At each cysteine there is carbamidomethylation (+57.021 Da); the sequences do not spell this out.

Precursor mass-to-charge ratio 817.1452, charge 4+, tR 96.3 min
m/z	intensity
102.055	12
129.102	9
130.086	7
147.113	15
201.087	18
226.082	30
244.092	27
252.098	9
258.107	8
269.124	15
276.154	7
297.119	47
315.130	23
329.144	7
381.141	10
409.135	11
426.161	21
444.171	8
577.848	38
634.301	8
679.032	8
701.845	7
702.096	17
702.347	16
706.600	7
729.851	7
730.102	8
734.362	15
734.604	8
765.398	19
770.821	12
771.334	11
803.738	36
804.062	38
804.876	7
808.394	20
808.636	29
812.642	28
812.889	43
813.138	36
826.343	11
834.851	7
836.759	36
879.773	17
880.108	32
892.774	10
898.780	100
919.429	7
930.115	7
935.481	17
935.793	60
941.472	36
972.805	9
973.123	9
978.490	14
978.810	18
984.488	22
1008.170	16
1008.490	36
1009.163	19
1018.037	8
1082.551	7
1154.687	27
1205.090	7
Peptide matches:
  ENAEQGEVDMESHRNANAEPAVQRTLLEK	0.90
Chemical formula: C133H217N43O51S
Intensity explained: 59%
Bond coverage: 11 of 28
Protein match: CD99 antigen (CD99, P14209)
Position in protein: 157-185
Explained peaks:
a(1): 102.055
y(1)-18: 129.102
y(1)-17: 130.086
y(1): 147.113
int(AE): 201.087
b(2)-18: 226.082
b(2): 244.092
int(EQ): 258.107
y(2): 276.154
b(3)-18: 297.119
b(3): 315.130
int(AEQ): 329.144
b(4)-18: 426.161
b(4): 444.171
y(10)(2+): 577.848
y(20)(3+): 765.398
y(21)(3+): 803.738
parent-18(4+): 812.642
parent-17(4+): 812.889
parent-17(4+) 13C: 813.138
y(22)(3+): 836.759
y(23)(3+): 879.773
y(23)(3+) 13C: 880.108
y(24)(3+): 898.780
y(25)(3+): 941.472
y(26)(3+): 984.488
y(27)(3+): 1008.170
y(10): 1154.687
y(21)(2+): 1205.090

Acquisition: Sampled organism(s): Homo sapiens. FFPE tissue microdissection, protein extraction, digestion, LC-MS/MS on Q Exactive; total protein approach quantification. Recorded for this sample: material: colorectal tissue, microdissected cells (FFPE); clinical group: adenoma. The digest was prepared with trypsin. Dissociation method: HCD.